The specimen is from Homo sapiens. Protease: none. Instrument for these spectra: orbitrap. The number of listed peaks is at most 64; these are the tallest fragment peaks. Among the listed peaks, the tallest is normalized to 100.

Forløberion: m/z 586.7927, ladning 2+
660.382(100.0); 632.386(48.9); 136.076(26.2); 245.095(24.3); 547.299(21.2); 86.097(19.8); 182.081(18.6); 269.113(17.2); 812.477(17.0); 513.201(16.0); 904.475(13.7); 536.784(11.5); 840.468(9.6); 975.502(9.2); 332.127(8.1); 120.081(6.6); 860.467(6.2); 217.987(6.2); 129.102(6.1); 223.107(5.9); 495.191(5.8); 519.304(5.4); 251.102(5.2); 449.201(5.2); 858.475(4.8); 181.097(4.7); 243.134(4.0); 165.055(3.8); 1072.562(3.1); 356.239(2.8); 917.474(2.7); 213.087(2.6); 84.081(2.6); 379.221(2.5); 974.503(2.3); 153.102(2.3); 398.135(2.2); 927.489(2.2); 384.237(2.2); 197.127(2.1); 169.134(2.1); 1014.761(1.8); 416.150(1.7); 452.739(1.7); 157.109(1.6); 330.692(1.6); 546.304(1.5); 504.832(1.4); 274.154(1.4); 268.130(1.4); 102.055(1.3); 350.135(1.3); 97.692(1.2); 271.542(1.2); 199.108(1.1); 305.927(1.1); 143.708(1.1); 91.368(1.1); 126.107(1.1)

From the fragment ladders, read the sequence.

The 2+ precursor at m/z 586.7927 corresponds to a neutral mass of 1171.571 Da.

y series, C-terminal residue first, counted from water plus a proton (19.018):
y1 182.081: +163.063 = Y
y2 269.113: +87.032 = S
y3 416.150: +147.037 = M(+15.99)
y4 513.201: +97.051 = P
Step from the last y ion to MH+: 659.38 = unidentified residues

b ladder as read from the N-terminus, with a proton (1.007) as the base:
b? 384.237: +383.230 = unidentified residues
b? 547.299: +163.062 = Y
b? 660.382: +113.083 = L/I
b? 904.475: +244.093 = a gap that could be M(+15.99) + P
Beyond the last b ion, up to the whole peptide (MH+, less water): 250.09 = a gap that could be C + F, or S + Y

These steps get as far as {383.230}YLPM[+15.9949]SY, leaving the gaps open. Any L could be I.

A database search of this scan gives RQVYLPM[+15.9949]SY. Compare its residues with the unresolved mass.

383.230 = RQV (calculated 383.228)
The whole peptide comes to 1171.570 Da, against 1171.571 measured.

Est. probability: 99%
Peak annotations: 660.382 b5, 632.386 a5, 136.076 immonium Y, 245.095 int PM[+15.9949], 547.299 b4, 86.097 immonium L/I, 182.081 y1, 269.113 y2, 513.201 y4, 904.475 b7, 840.468 b7-64, 332.127 int PM[+15.9949]S, 495.191 y4-18, 519.304 a4, 251.102 y2-18, 449.201 y4-64, 356.239 a3, 379.221 b6^2, 398.135 y3-18, 384.237 b3, 416.150 y3, 452.739 b7^2, 330.692 b5^2, 274.154 b4^2